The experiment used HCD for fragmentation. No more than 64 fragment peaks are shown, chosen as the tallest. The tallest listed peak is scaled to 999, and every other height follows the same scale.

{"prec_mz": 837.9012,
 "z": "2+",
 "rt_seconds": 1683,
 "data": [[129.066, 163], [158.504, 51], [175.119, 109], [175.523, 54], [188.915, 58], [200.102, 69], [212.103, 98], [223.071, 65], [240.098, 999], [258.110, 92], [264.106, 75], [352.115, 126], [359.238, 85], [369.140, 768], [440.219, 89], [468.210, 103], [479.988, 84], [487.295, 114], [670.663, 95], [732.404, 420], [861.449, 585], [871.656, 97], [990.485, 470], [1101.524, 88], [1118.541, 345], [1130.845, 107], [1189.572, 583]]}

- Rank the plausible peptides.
  1. EQEVAQEEGTSQALR 99%

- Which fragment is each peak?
  175.119 → y_1
359.238 → y_3
487.295 → y_4
732.404 → y_7
861.449 → y_8
990.485 → y_9
1118.541 → y_10
1189.572 → y_11
258.110 → b_2
1101.524 → y_10-NH3
240.098 → b_2-H2O
369.140 → b_3-H2O
468.210 → b_4-H2O
200.102 → AQ internal